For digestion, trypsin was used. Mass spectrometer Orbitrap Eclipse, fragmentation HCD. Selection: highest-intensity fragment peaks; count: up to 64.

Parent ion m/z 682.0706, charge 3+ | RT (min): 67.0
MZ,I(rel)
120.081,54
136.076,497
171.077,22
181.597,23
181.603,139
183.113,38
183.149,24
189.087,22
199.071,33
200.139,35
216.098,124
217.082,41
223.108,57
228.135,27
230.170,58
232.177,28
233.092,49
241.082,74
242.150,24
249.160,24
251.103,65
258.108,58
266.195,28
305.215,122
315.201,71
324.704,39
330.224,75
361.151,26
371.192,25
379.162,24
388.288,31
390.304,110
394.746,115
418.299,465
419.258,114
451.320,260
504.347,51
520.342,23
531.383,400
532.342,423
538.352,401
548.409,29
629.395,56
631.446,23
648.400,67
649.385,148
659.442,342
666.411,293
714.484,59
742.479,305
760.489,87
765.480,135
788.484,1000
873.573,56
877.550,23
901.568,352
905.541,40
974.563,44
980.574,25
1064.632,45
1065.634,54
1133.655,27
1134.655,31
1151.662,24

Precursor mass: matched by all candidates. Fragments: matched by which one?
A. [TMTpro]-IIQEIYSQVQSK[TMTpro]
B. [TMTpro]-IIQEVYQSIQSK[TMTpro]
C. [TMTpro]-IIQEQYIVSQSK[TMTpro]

Option A.

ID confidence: near certain
Assignments:
m/z 136.076: Imm-Y
m/z 200.139: int(QV-28)
m/z 216.098: int(SQ)
m/z 223.108: int(YS-28)
m/z 228.135: int(QV)
m/z 233.092: int(YS-18)
m/z 242.150: int(IQ)
m/z 251.103: int(YS)
m/z 258.108: int(QE)
m/z 305.215: cleaved tag
m/z 324.704: y3-18^2
m/z 361.151: int(YSQ-18)
m/z 371.192: int(IQE)
m/z 379.162: int(YSQ)
m/z 390.304: a1
m/z 418.299: b1
m/z 451.320: y1
m/z 520.342: y2-18
m/z 531.383: b2
m/z 538.352: y2
m/z 631.446: a3
m/z 648.400: y3-18
m/z 649.385: y3-17
m/z 659.442: b3
m/z 666.411: y3
m/z 760.489: a4
m/z 765.480: y4
m/z 788.484: b4
m/z 873.573: a5
m/z 901.568: b5
m/z 980.574: y6
m/z 1064.632: b6
m/z 1065.634: b6 isotope
m/z 1133.655: b7-18
m/z 1134.655: b7-18 isotope
m/z 1151.662: b7